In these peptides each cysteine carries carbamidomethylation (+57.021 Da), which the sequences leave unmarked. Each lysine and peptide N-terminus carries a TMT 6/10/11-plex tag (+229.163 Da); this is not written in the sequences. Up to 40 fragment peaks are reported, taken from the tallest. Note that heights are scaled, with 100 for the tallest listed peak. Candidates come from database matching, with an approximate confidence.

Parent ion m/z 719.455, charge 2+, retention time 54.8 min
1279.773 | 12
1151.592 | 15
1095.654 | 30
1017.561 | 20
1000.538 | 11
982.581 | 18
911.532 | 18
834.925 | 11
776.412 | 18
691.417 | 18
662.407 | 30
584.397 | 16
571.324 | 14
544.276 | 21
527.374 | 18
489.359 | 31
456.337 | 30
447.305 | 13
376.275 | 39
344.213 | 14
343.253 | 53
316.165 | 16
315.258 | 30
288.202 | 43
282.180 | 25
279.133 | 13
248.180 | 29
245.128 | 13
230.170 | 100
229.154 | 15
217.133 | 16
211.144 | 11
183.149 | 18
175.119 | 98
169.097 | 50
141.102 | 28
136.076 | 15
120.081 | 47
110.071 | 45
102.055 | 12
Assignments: y1 +R 175.12 | y9 911.53 | y10 +A 982.58 | y11 +L 1095.65 | b1 +I 343.25 | b2 +L 456.34 | b3 +A 527.37 | b4 +G 584.40 | a1 315.26 | intact tag 230.17
Putative IDs: {"ILAGPLVALADR": "fair, 80%"}

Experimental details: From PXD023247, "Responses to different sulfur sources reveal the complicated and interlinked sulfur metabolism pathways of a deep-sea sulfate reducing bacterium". The sample material stems from Oceanidesulfovibrio marinus. Sample details: run type: fraction series; strain: CS1; material: cells. The sample was digested using trypsin. Fragment spectra were generated by HCD and measured on Q Exactive Plus.